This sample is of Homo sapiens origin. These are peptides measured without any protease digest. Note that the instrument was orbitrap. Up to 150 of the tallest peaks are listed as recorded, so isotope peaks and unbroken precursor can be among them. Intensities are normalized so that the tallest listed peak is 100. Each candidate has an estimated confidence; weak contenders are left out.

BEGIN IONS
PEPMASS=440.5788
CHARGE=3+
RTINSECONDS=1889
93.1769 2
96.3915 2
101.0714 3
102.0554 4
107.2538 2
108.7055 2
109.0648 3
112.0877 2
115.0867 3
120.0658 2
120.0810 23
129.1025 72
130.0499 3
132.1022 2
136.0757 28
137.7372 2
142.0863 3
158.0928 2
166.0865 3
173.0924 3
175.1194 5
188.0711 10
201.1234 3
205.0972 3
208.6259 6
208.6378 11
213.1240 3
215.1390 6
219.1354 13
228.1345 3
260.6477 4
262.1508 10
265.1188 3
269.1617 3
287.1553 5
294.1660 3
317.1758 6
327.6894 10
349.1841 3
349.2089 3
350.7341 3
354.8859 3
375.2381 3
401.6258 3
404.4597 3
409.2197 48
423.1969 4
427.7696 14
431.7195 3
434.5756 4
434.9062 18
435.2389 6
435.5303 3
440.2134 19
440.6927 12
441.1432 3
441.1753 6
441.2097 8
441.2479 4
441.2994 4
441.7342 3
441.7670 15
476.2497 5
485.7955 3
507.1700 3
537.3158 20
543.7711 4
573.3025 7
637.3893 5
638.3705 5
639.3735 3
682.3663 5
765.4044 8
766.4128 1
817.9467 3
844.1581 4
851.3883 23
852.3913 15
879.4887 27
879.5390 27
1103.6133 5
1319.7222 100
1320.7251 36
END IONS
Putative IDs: {"KRFSYTKFSR": "99%"}
Monoisotopic mass: 1318.7146 Da
Precursor mass error: -0.0 ppm
Intensity explained: 44%
Bonds covered: 5 of 9
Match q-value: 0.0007
Peak identities:
m/z 175.1194: y(1) +R
m/z 262.1508: y(2) +S
m/z 409.2197: y(3) +F
m/z 537.3158: y(4) +K
m/z 269.1617: y(4)(2+)
m/z 638.3705: y(5) +T
m/z 682.3663: b(5)
m/z 573.3025: b(9)(2+)
m/z 158.0928: y(1)-NH3
m/z 260.6477: y(4)-NH3(2+)
m/z 765.4044: b(6)-H2O
m/z 434.5756: parent-H2O(3+)
m/z 434.9062: parent-NH3(3+)
m/z 1319.7222: parent
m/z 112.0877: imm. R-NH3
m/z 120.0810: imm. F
m/z 136.0757: imm. Y
m/z 435.2389: parent-NH3(3+) iso1
m/z 639.3735: y(5) iso1
m/z 766.4128: b(6)-H2O iso1
m/z 1320.7251: parent iso1